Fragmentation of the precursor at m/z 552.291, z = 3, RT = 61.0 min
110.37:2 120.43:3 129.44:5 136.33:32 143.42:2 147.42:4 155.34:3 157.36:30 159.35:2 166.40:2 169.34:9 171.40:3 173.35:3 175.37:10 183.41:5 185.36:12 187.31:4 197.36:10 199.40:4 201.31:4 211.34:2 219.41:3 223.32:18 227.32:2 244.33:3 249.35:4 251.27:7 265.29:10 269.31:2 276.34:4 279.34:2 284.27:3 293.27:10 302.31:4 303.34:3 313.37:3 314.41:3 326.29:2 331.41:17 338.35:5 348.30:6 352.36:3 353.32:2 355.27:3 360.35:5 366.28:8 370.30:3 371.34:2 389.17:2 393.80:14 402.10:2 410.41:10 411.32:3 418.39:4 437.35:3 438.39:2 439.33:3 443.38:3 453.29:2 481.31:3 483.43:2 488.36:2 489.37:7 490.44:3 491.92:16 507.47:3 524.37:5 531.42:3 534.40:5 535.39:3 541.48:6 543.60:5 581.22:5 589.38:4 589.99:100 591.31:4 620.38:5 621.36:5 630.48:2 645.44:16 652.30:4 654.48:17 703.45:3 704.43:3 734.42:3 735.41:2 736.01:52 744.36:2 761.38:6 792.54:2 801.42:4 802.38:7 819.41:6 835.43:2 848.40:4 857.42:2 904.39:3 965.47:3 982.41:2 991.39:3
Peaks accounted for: 175.37 -> y1 +R; 331.41 -> y2 +R; 410.41 -> y6++; 491.92 -> y7++ +Y; 589.99 -> y9++ +PV; 393.80 -> y9+++; 654.48 -> y10++ +E; 736.01 -> y11++ +Y; 185.36 -> b2 +AL; 348.30 -> b3 +Y; 157.36 -> a2 or y1-H2O; 645.44 -> y10-H2O++ or a6; 136.33 -> imm. Y
Peptide call: ALYEPVYPLYDRR
Match probability: 99%
Modifications: none
Matched intensity: 49%
Backbone bonds with an ion: 7 of 12
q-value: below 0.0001
Organism: Salmonella phage

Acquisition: This one is from Salmonella phage SPN3US. Sample conditions: material: cells; medium: M9CA medium with glucose. enzyme=trypsin. Recorded on Orbitrap Fusion Lumos. Fragment tolerance: 0.5 m/z.